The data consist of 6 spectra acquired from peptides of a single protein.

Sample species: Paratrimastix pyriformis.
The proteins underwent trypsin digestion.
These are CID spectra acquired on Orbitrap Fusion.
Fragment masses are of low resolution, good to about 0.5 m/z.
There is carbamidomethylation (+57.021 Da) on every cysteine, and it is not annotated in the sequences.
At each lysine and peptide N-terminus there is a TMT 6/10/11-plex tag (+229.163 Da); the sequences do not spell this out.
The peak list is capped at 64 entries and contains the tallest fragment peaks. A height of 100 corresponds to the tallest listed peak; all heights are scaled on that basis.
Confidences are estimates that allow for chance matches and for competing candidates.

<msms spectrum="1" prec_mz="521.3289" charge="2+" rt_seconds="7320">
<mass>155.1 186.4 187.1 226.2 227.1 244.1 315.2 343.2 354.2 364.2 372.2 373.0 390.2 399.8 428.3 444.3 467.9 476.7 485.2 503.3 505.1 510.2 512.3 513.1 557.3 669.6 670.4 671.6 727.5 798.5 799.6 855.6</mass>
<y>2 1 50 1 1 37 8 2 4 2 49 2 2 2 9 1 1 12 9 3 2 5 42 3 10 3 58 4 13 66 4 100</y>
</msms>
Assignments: y2+ +PA at 187.1 | y3+ +G at 244.1 | y5+ +GA at 372.2 | y6+ +I at 485.2 | b1+ +I at 343.2 | b2+ +T at 444.3 | b3+ +L at 557.3 | b4+ +I at 670.4 | b5+ +G at 727.5 | b6+ +A at 798.5 | b7+ +G at 855.6 | y3-H2O+ at 226.2 | y5-H2O+ at 354.2 | a1+ or y4+ at 315.2 | p-H2O++ at 512.3 | y5+ isotope at 373.0 | b6+ isotope at 799.6
Potential peptides:
#1 ITLIGAGPA	99%

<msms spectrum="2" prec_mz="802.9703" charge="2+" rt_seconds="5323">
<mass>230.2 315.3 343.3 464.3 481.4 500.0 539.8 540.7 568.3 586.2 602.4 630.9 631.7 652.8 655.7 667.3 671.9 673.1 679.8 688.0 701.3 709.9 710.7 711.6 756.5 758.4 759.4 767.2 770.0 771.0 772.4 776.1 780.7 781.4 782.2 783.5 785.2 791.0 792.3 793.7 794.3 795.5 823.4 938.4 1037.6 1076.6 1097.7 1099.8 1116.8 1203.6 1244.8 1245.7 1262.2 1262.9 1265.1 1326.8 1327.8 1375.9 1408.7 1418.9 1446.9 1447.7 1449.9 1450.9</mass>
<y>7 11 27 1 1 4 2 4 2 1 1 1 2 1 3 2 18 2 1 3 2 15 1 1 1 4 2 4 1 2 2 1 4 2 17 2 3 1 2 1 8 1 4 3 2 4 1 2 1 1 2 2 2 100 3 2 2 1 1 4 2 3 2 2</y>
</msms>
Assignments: y8+ at 782.2 | y9+ +R at 938.4 | y12+ +PQV at 1262.9 | b1+ +I at 343.3 | b5+ at 823.4 | b11+ at 1418.9 | b11++ at 709.9 | b12++ +P at 758.4 | y12-NH3+ at 1245.7 | a1+ at 315.3
Potential peptides:
#1 IPQVRPPVSTNPA	99%

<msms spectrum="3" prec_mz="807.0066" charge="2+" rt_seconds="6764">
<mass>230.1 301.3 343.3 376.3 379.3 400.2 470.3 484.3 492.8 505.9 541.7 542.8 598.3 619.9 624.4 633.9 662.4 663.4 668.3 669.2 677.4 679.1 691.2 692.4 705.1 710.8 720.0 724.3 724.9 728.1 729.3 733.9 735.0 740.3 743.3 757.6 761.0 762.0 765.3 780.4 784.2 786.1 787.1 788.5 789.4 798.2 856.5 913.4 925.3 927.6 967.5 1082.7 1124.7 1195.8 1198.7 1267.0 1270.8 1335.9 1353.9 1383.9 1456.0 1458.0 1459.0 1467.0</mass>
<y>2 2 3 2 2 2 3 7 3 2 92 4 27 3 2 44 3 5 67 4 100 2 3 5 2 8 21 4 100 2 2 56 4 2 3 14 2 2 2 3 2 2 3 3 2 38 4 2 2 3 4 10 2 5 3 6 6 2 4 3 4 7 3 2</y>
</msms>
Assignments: y8+ at 856.5 | y10+ +GK at 1270.8 | b1+ +L at 343.3 | b3+ +GK at 757.6 | b6+ +PID at 1082.7 | b6++ at 541.7 | b8+ +IA at 1267.0 | b8++ at 633.9 | b9+ +S at 1353.9 | b9++ at 677.4 | b10+ +I at 1467.0 | b10++ at 733.9 | b9-H2O+ at 1335.9 | y9-H2O++ or b7++ at 598.3 | p-H2O++ at 798.2
Potential peptides:
#1 LGKPIDIASIQ	99%

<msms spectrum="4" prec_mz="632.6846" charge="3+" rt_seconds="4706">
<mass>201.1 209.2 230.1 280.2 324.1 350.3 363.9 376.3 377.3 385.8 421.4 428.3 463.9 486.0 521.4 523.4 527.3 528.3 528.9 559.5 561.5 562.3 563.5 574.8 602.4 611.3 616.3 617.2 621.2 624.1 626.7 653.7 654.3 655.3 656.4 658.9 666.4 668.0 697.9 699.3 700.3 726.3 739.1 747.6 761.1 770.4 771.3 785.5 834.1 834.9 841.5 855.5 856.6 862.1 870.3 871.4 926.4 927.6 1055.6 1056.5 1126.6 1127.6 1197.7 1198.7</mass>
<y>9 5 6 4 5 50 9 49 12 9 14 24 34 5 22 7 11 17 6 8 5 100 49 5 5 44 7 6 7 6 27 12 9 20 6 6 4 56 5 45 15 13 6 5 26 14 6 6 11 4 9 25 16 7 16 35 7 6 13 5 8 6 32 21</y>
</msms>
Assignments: y1+ +K at 376.3 | y2+ +W at 562.3 | y3+ +H at 699.3 | y3++ at 350.3 | y4+ +A at 770.4 | y4++ at 385.8 | y5+ +A at 841.5 | y5++ at 421.4 | y6++ +E at 486.0 | y7++ +A at 521.4 | y9++ +AE at 621.2 | y12++ +TVQ at 785.5 | b3+ +PTV at 527.3 | b4+ +Q at 655.3 | b5++ +A at 363.9 | b6+ +E at 855.5 | b7+ +A at 926.4 | b7++ at 463.9 | b8+ +E at 1055.6 | b8++ at 528.3 | b9+ +A at 1126.6 | b10+ +A at 1197.7 | b11++ +H at 668.0 | b12++ +W at 761.1 | b11-H2O++ at 658.9 | b2+ or b6++ at 428.3 | p-H2O+++ at 626.7 | y1+ isotope at 377.3 | y2+ isotope at 563.5 | b4+ isotope at 656.4 | y3+ isotope at 700.3 | y4+ isotope at 771.3 | b6+ isotope at 856.6 | b8+ isotope at 1056.5 | b9+ isotope at 1127.6 | b10+ isotope at 1198.7
Potential peptides:
#1 PTVQAEAEAAHWK	99%

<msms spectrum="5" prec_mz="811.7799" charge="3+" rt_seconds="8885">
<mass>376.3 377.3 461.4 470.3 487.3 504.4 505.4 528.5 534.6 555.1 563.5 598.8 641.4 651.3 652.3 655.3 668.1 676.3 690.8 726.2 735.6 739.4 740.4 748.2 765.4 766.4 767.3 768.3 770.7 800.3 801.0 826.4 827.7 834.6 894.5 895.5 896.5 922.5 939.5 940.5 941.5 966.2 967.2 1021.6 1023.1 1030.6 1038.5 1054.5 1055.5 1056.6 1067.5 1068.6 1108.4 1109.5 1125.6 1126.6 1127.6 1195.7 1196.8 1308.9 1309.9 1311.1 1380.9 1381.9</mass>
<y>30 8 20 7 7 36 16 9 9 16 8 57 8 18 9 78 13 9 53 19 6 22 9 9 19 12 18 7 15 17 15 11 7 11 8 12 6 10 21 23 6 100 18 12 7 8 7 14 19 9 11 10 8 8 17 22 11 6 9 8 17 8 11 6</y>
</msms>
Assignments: y1+ +K at 376.3 | y2+ +Q at 504.4 | y3+ +F at 651.3 | y4+ +N at 765.4 | y5+ +E at 894.5 | y6+ +C at 1054.5 | y7+ +A at 1125.6 | y7++ at 563.5 | y10++ +QQI at 748.2 | b6+ at 826.4 | b7+ +I at 939.5 | b7++ at 470.3 | b8+ +Q at 1067.5 | b8++ at 534.6 | b9+ +Q at 1195.7 | b9++ at 598.8 | b10+ +I at 1308.9 | b10++ at 655.3 | b11++ +A at 690.8 | b12++ +C at 770.7 | y2-NH3+ at 487.3 | y7-NH3+ at 1108.4 | y1+ isotope at 377.3 | y2+ isotope at 505.4 | y3+ isotope at 652.3 | y4+ isotope at 766.4 | b8+ isotope at 1068.6
Potential peptides:
#1 PIDIASIQQIACENFQK	99%

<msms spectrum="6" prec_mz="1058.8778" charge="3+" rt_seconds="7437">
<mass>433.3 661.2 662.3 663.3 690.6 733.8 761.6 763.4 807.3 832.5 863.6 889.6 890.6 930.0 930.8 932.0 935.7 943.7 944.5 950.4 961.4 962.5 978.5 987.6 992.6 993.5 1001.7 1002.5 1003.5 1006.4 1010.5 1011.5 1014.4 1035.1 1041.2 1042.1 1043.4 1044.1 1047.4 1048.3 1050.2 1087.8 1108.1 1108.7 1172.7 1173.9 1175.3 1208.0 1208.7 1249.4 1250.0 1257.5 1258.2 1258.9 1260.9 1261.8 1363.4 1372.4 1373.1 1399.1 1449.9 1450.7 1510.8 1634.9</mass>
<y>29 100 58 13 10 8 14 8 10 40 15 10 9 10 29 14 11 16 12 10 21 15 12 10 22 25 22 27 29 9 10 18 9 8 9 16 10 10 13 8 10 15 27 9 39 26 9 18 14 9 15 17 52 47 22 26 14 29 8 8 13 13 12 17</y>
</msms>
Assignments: y2+ +GK at 433.3 | y4+ +ND at 662.3 | y5+ +V at 761.6 | y6+ +A at 832.5 | y7+ +E at 961.4 | y15++ at 863.6 | y18++ +GGD at 978.5 | b4+ at 661.2 | b7+ +PMI at 1002.5 | b16++ at 889.6 | b18++ +HS at 1001.7 | b18-H2O++ at 992.6 | b23++ or y23++ at 1257.5 | y4+ isotope at 663.3 | y7+ isotope at 962.5
Potential peptides:
#1 STQDPMIFAGGDLAGSHSIVEAVNDGK	99%

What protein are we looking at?
dihydropyrimidine dehydrogenase (NADP(+)) (PAPYR_7651, A0ABQ8UI72).

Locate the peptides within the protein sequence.
PTVQAEAEAAHWK (33-45), LGKPIDIASIQ (144-154), PIDIASIQQIACENFQK (147-163), IPQVRPPVSTNPA (166-178), ITLIGAGPA (183-191), STQDPMIFAGGDLAGSHSIVEAVNDGK (453-479).

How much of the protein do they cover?
8% of the protein: 82 of 1017 residues.